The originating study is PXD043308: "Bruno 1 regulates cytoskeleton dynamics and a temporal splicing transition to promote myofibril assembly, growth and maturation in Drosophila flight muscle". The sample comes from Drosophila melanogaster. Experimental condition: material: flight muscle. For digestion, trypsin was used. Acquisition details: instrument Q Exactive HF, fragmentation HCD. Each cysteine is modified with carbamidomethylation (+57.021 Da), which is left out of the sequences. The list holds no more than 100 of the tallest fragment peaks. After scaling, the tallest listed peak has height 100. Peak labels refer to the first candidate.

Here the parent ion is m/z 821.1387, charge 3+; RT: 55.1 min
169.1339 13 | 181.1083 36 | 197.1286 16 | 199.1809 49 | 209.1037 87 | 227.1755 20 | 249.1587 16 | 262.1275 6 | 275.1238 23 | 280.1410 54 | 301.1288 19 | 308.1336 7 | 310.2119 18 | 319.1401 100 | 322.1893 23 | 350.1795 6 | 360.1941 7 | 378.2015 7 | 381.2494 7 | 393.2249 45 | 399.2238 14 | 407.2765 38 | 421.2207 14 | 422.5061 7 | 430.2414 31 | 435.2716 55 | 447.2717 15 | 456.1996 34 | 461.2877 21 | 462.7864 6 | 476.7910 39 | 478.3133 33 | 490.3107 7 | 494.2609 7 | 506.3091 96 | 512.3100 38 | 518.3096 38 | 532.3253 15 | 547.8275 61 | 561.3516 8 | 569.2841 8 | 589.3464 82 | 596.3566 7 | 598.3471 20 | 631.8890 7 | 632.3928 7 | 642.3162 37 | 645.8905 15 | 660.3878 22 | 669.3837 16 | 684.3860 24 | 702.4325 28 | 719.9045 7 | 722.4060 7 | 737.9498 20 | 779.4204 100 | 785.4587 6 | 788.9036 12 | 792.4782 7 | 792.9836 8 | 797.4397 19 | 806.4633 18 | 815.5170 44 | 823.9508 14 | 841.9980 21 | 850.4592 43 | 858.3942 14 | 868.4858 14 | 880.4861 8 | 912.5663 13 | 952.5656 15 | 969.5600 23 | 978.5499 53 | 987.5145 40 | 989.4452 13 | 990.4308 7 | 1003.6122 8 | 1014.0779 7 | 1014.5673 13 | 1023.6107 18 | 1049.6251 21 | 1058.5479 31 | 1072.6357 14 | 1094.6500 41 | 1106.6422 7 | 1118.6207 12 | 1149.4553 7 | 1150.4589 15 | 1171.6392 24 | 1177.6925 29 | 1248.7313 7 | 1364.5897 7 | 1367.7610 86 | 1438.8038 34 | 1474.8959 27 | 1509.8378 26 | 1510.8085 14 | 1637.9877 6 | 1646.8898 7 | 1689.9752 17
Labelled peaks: 169.1339 int. PV-CO | 181.1083 int. AH-CO | 197.1286 int. PV | 199.1809 a2+ | 209.1037 int. AH | 227.1755 b2+ | 275.1238 int. HH | 280.1410 int. AHA | 301.1288 y2-H2O+ | 310.2119 int. PVL | 319.1401 y2+ | 322.1893 int. IAH | 381.2494 int. APVL | 393.2249 int. IAHA | 407.2765 a4+ | 435.2716 b4+ | 447.2717 int. PVLH | 456.1996 y3+ | 461.2877 int. PLLH | 476.7910 b9++ | 478.3133 a5+ | 494.2609 y8++ | 506.3091 b5+ | 512.3100 b10++ | 518.3096 int. PVLHA | 547.8275 b11++ | 569.2841 y4+ | 589.3464 int. PVLHAA | 596.3566 b12++ | 598.3471 int. PLLHH | 645.8905 b13++ | 684.3860 y12++ | 702.4325 b7+ | 719.9045 y13++ | 737.9498 b15++ | 779.4204 y6+ | 815.5170 b8+ | 823.9508 y15++ | 841.9980 b17++ | 850.4592 y7+ | 880.4861 y16++ | 952.5656 b9+ | 978.5499 y18++ | 987.5145 y8+ | 1003.6122 b20++ | 1014.0779 y19++ | 1023.6107 b10+ | 1058.5479 y9+ | 1094.6500 b11+ | 1171.6392 y10+ | 1367.7610 y12+ | 1438.8038 y13+ | 1474.8959 b15+ | 1509.8378 y14+ | 1646.8898 y15+
Rank 1: IIAHAPVLHAAPVLAHAPLLHHY - high, 99%
PTMs: none
Theoretical neutral mass: 2460.3906 Da
Mass error: +1.5 ppm
Intensity explained: 76%
Bond coverage: 17 of 22
From protein: GEO11286p1 (CG7072, Q5U126)
Taxon: Drosophila melanogaster
Residues whose order the peaks leave open: A3-H4, P6-V7, P18-L19, H22-Y23